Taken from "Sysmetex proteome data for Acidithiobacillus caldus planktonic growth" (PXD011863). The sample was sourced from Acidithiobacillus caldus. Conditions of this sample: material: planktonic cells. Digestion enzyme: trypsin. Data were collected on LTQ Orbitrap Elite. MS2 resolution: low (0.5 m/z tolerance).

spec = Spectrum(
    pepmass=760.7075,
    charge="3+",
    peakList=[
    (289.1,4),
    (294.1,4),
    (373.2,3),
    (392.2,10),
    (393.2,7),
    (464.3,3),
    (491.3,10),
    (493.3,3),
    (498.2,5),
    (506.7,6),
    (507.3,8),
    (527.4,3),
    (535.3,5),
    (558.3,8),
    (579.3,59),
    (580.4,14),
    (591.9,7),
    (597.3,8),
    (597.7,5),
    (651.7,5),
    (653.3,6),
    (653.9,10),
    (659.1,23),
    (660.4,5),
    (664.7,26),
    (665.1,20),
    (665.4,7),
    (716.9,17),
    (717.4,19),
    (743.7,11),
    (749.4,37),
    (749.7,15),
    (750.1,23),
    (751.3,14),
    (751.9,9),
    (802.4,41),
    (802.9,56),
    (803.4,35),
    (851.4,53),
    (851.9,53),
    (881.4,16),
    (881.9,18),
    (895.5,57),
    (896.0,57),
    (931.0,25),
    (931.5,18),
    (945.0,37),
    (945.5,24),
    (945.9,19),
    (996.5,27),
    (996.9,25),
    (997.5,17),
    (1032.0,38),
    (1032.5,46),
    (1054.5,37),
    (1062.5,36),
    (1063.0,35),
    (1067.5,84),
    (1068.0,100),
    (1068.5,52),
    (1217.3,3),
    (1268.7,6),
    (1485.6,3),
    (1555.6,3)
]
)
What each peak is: 1067.5 [b19(2+)]; 579.3 [b5]; 895.5 [b15(2+)]; 851.4 [y15(2+)]; 1032.5 [b18(2+)]; 802.4 [b14(2+)]; 945.0 [b16(2+)]; 1062.5 [y19(2+)]; 996.5 [b17(2+)]; 664.7 [b17(3+)]; 716.9 [b12(2+)]; 580.4 [b5 isotope]; 392.2 [y4]; 491.3 [y5]; 665.4 [a6]; 1268.7 [y12]; 506.7 [b8(2+)]; 294.1 [b2]; 289.1 [y3]; 464.3 [b4]
Possible identities:
1. RHGLDNYRGYSLGNWVCAAK (confidence 99%)
Elemental formula: C100H150N32O28S
Calculated monoisotopic mass: 2279.1018 Da
Mass error: -0.5 ppm
Explained intensity: 38%
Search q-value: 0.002
Observed mass: 2279.101 Da
Residues whose order the peaks leave open: G3-L4, N6-R8, G9-L12, G13-N14